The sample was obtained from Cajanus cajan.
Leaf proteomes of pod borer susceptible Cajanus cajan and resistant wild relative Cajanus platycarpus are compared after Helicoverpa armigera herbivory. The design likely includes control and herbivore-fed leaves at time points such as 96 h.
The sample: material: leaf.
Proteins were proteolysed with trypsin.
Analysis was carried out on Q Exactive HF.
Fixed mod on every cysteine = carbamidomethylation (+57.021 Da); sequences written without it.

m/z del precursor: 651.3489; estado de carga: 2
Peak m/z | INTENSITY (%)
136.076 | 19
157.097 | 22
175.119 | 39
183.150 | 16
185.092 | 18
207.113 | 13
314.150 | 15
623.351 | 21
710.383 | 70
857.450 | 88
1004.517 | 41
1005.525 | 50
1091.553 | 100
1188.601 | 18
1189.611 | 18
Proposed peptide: LPSFFSTSLFR
Posterior probability: 99%
Alternative assignments: n/a
Formula: C63H92N14O16 | Intensity explained: 91% | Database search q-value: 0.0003 | Observed mass: 1300.683 Da
Annotation: 1091.553 y(9) | 857.450 y(7) | 710.383 y(6) | 1005.525 y(8) M+1 | 1004.517 y(8) | 175.119 y(1) | 157.097 int PS-CO | 623.351 y(5) | 185.092 int PS | 1188.601 y(10) | 1189.611 y(10) M+1 | 183.150 a(2)